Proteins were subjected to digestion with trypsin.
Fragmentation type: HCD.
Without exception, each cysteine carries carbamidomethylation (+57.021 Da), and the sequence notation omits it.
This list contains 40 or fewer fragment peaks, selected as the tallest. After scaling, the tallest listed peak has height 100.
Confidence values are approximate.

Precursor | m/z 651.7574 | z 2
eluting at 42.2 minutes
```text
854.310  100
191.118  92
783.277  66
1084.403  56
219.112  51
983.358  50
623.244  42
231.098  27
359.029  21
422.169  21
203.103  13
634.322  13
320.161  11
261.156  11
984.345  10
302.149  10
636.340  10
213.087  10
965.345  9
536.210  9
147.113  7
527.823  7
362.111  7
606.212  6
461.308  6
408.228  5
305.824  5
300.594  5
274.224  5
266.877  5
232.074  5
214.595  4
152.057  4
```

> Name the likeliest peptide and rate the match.
AFTEACSNCDK (near certain)

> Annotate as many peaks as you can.
147.113	y1
191.118	a2
203.103	int. TE-CO
213.087	int. TE-H2O
219.112	b2
231.098	int. TE
232.074	int. AC
302.149	b3-H2O
320.161	b3
362.111	int. CSN
422.169	y3
536.210	y4
606.212	y5-NH3
623.244	y5
783.277	y6
854.310	y7
965.345	y8-H2O
983.358	y8
1084.403	y9

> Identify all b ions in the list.
b2 and b3.

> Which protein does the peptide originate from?
YicC family protein (B9G79_11030, A0A1Z3N9B0, Bdellovibrio bacteriovorus), residues 136 to 146.